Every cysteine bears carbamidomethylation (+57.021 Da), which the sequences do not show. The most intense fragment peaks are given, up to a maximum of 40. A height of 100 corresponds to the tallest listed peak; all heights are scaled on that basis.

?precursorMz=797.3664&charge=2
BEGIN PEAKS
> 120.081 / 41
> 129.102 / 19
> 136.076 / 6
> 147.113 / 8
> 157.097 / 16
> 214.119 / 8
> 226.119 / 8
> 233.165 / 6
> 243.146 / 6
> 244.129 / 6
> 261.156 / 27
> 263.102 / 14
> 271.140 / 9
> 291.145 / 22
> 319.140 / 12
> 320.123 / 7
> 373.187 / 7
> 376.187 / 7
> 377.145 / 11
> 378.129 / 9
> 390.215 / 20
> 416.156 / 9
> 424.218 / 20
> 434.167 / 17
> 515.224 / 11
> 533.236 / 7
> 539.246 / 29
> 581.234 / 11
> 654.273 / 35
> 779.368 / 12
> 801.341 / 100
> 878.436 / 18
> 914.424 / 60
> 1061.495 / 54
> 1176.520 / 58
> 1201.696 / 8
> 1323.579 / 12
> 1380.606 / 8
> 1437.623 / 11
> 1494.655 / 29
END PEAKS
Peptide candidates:
  VGGGFDFIFDDYNK (confident)
Modified residues: none; Elemental formula: C75H100N16O23; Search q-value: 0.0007; From protein: Type IX secretion system protein PorV domain-containing protein (SAMN05444388_101379, A0A1M5GEL9); Position in protein: 233-246; Organism: Flavobacterium johnsoniae; Residues the ladder does not order: none
Ions assigned:
801.341  y6
914.424  y7
1176.520  y9
1061.495  y8
120.081  F immonium
654.273  y5
539.246  y4
1494.655  y13
261.156  y2
424.218  y3
129.102  a2
157.097  b2
263.102  int. FD
319.140  int. GGGF
1323.579  y10
1437.623  y12
377.145  int. GGFD
515.224  b6-H2O
378.129  int. FDD
271.140  b4
1380.606  y11
147.113  y1
214.119  b3
320.123  int. GFD
533.236  b6
376.187  int. DFI
243.146  y2-H2O
136.076  Y immonium
244.129  y2-NH3

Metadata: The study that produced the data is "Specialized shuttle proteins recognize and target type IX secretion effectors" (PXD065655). The sample is from Flavobacterium johnsoniae. Experimental condition: strain: CJ1827 (streptomycin-resistant derivative of ATCC 17061); material: cell lysate; medium: Casitone Yeast Extract (CYE); extract: anti-GFP co-immunoprecipitation after DSSO cross-linking. The protease here was trypsin. Mass spectrometer used: Q Exactive Plus. The software merged each recognised isotope cluster into one peak at charge 1.